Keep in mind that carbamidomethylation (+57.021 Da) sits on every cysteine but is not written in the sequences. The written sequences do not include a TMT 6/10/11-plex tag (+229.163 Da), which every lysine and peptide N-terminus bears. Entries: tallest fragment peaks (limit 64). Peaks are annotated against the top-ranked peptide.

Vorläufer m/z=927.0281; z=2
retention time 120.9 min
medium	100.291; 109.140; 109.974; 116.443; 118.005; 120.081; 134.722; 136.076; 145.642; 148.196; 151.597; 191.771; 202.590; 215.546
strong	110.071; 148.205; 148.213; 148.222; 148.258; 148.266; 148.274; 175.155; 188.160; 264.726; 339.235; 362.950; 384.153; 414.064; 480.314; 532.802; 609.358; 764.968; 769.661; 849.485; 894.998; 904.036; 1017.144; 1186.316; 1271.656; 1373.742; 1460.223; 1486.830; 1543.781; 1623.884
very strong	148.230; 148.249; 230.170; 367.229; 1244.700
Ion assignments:
| m/z | ion |
|---|---|
| 1244.700 | y_11 |
| 1373.742 | y_12 +E |
| 1486.830 | y_13 +L |
| 367.229 | b_1 +H |
| 480.314 | b_2 +L |
| 609.358 | b_3 +E |
| 339.235 | a_1 |
| 110.071 | imm. H |
| 120.081 | imm. F |
| 230.170 | intact tag |
Top hit: HLEPALAFQLELSR [60%]

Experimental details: This one is from Felis catus. Sample conditions: material: kidney medulla. Enzymatic digestion was performed using trypsin. The measurements were made on Orbitrap Fusion Lumos.